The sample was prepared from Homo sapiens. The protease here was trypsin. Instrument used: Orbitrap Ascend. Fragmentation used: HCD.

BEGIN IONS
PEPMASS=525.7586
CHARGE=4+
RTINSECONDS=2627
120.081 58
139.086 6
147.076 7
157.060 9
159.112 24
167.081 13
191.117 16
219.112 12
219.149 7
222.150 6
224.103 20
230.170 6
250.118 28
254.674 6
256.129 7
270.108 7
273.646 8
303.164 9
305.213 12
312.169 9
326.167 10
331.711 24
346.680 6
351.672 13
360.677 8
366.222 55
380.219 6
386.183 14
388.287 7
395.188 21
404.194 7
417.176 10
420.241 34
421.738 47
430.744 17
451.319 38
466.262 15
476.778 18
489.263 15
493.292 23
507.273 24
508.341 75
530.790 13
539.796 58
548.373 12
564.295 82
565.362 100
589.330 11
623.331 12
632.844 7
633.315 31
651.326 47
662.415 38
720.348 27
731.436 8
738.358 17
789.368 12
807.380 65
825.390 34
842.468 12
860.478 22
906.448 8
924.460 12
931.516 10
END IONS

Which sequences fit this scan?
1) [+304.2071]-DSGSSSVFAES[+79.9663]PGGK[+304.2071] | high, 99%

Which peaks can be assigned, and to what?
{"y1": 451.319, "y2": 508.341, "y2 2+": 254.674, "y3": 565.362, "y4": 662.415, "y4 2+": 331.711, "b1": 420.241, "b2": 507.273, "b3": 564.295, "b4": 651.326, "b5": 738.358, "b6": 825.390, "b7": 924.460, "y5-H3PO4": 731.436, "y5-H3PO4 2+": 366.222, "y6-H3PO4": 860.478, "y6-H3PO4 2+": 430.744, "y7-H3PO4": 931.516, "y7-H3PO4 2+": 466.262, "y8-H3PO4 2+": 539.796, "y9-H3PO4 2+": 589.330, "y10-H3PO4 2+": 632.844, "b2-H2O": 489.263, "b4-H2O": 633.315, "b5-H2O": 720.348, "b6-H2O": 807.380, "b7-H2O": 906.448, "a4": 623.331, "internal-FA-CO": 191.117, "internal-FA": 219.112, "imm. F": 120.081, "intact tag": 305.213}